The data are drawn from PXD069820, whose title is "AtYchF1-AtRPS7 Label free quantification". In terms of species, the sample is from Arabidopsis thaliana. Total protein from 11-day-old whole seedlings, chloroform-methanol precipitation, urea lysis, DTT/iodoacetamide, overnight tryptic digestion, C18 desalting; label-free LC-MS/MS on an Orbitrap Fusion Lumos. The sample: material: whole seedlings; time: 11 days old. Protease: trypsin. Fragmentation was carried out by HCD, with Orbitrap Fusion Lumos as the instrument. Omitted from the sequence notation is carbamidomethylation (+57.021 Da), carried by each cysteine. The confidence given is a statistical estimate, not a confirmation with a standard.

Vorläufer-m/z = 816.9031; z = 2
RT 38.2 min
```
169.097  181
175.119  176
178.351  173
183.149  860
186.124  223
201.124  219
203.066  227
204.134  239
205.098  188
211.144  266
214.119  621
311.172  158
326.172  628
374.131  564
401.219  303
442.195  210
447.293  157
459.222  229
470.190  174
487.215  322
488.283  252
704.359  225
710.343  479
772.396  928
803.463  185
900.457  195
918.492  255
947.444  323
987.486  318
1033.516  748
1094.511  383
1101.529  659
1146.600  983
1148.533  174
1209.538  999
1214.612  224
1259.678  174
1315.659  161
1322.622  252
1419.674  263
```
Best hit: VNPIDFENSEGNLGK [fairly high]
PTMs: none
Chemical formula: C70H109N19O26
Theoretical neutral mass: 1631.7791 Da
Precursor mass error: +7.7 ppm
Measured neutral mass: 1631.792 Da
Order not fixed by the main ion series: V1-N2, E7-N8, S9-E10, G11-L13, G14-K15
Assignments: a2 = 186.12, y2 = 204.13, b2 = 214.12, b3 = 311.17, internal-PID = 326.17, y5 = 488.28, y7 = 704.36, y13^2+ = 710.34, y9 = 947.44, y10 = 1094.51, y11 = 1209.54, y12 = 1322.62, y13 = 1419.67